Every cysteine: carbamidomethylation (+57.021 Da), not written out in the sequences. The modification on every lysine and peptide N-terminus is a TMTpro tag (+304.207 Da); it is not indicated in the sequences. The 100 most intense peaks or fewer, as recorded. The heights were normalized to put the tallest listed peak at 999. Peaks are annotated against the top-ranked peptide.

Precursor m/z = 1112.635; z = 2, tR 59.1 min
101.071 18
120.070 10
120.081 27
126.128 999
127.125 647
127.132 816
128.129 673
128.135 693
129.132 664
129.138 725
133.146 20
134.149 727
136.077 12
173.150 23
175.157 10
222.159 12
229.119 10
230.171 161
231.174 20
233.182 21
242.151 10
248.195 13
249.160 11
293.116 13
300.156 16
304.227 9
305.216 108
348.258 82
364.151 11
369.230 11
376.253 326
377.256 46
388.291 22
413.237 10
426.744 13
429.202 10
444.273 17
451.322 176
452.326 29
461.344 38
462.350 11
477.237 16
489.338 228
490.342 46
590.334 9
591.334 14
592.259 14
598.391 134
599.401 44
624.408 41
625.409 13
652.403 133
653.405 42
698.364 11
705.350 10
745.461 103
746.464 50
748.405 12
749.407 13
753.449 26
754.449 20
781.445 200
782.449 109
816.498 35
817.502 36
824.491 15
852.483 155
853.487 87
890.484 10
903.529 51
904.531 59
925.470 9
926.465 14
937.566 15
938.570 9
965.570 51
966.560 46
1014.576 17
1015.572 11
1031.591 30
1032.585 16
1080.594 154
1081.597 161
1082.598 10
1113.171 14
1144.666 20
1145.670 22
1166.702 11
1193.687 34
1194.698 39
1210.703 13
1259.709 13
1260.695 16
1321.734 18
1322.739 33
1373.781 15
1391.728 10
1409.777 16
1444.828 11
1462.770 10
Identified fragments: 101.071 [imm(Q)] | 120.081 [imm(F)] | 126.128 [reporter ion] | 127.125 [reporter ion] | 127.132 [reporter ion] | 128.129 [reporter ion] | 128.135 [reporter ion] | 129.132 [reporter ion] | 129.138 [reporter ion] | 133.146 [reporter ion] | 134.149 [reporter ion] | 136.077 [imm(Y)] | 229.119 [int. LD] | 242.151 [int. LQ] | 293.116 [int. YE] | 300.156 [int. ALD] | 305.216 [whole tag] | 348.258 [a1] | 364.151 [int. YEA] | 376.253 [b1] | 377.256 [b1 13C] | 429.202 [int. EALD] | 451.322 [y1] | 452.326 [y1 13C] | 461.344 [a2] | 462.350 [a2 13C] | 477.237 [int. LYEA] | 489.338 [b2] | 490.342 [b2 13C] | 598.391 [y2] | 624.408 [a3] | 625.409 [a3 13C] | 652.403 [b3] | 653.405 [b3 13C] | 745.461 [y3] | 746.464 [y3 13C] | 753.449 [a4] | 754.449 [a4 13C] | 781.445 [b4] | 782.449 [b4 13C] | 816.498 [y4] | 817.502 [y4 13C] | 824.491 [a5] | 852.483 [b5] | 853.487 [b5 13C] | 903.529 [y5] | 904.531 [y5 13C] | 965.570 [b6] | 1031.591 [y6] | 1080.594 [b7] | 1081.597 [b7 13C] | 1082.598 [b7 13C2] | 1144.666 [y7] | 1145.670 [y7 13C] | 1193.687 [b8] | 1194.698 [b8 13C] | 1259.709 [y8] | 1321.734 [b9] | 1462.770 [b11-NH3]
Call: ALYEALDLQSAFFK
Match confidence: 99%
Mods: only the fixed ones | Chemical formula: C93[13C]14H164N18[15N]4O28 | Monoisotopic mass: 2223.2437 Da | Intensity explained: 92% | Protein: Farnesyl pyrophosphate synthase (Fdps, Q920E5) | Observed mass: 2223.255 Da

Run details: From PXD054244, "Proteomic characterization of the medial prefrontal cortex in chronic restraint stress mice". The sample under study is from Mus musculus. Experimental condition: material: medial prefrontal cortex. Peptides were produced with trypsin as the protease. The instrument was Orbitrap Fusion Lumos.